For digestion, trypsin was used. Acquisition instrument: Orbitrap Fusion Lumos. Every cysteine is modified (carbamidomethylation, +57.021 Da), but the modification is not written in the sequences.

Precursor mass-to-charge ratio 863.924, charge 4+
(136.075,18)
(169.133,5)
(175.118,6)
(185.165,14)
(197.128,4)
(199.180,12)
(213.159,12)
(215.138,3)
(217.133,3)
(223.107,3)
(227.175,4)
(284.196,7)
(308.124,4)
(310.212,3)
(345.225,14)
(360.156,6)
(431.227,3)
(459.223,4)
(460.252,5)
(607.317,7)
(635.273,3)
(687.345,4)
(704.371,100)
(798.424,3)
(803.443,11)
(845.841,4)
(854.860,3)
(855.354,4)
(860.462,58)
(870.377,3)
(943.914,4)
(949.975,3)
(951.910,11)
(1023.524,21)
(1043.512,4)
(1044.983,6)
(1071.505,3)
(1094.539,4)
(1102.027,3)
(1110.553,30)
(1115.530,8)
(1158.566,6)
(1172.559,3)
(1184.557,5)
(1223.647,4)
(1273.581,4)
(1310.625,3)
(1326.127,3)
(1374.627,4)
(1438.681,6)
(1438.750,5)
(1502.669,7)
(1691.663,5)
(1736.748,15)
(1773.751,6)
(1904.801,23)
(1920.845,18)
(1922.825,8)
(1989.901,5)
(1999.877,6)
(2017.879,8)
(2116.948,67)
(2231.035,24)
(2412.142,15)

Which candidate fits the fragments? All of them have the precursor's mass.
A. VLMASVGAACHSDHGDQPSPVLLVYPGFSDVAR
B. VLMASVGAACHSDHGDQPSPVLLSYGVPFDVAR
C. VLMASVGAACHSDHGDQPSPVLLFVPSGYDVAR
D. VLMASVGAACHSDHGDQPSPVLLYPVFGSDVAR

B fits best. Compare the matched b and y ions: 12 for A, 17 for B, 12 for C and 12 for D.

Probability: 0.98
Peak annotations:
mz,ion
136.075,immonium Y
169.133,int(PV-CO)
175.118,y1
185.165,a2
197.128,int(PV)
199.180,int(LL-CO)
213.159,b2
227.175,int(LL)
308.124,int(SYG)
310.212,int(PVL)
345.225,y3
360.156,int(PFD)
459.223,int(VPFD)
460.252,y4
607.317,y5
687.345,y6-NH3
704.371,y6
803.443,y7
860.462,y8
951.910,b19-H2O^2
1023.524,y9
1110.553,y10
1115.530,b22^2
1184.557,b12
1223.647,y11
1736.748,b17
1920.845,b19
1989.901,a20
1999.877,b20-H2O
2017.879,b20
2116.948,b21
2412.142,b24-H2O